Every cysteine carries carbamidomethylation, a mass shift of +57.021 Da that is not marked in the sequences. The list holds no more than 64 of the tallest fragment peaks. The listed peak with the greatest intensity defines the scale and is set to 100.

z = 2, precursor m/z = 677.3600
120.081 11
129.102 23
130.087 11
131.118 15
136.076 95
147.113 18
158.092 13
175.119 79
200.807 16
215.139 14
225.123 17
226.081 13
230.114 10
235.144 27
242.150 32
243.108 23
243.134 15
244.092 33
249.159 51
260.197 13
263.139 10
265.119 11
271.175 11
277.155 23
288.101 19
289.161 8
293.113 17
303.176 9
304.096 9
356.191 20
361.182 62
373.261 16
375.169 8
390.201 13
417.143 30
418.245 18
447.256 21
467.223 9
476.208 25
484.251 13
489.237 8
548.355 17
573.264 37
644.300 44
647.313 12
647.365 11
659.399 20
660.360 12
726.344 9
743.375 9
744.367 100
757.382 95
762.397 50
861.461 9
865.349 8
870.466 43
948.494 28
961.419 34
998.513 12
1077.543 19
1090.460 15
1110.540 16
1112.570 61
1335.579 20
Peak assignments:
175.12  y1
361.18  y3
476.21  y4
573.26  y5
644.30  y6
757.38  y7
870.47  y8
998.51  y9
1112.57  y10
242.15  b2
356.19  b3
484.25  b4
158.09  y1-NH3
225.12  b2-NH3
467.22  b4-NH3
ID: LQNQIIAPN[Deamidated]GER (99%)
Modifications: deamidation on N9
Molecular formula: C57H96N18O20
Monoisotopic mass: 1352.7048 Da
Error: +0.5 ppm
Backbone bonds with an ion: 9 of 11
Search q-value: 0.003
Protein: Mitochondrial glutamate carrier 2 (LOC414011, A0A7M7L5B0)
Taxon: Apis mellifera
Precursor neutral mass: 1352.705 Da

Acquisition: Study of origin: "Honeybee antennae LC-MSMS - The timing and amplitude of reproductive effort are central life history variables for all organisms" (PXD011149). Organism of origin: Apis mellifera. Digestion was done with trypsin. Source instrument: Q Exactive.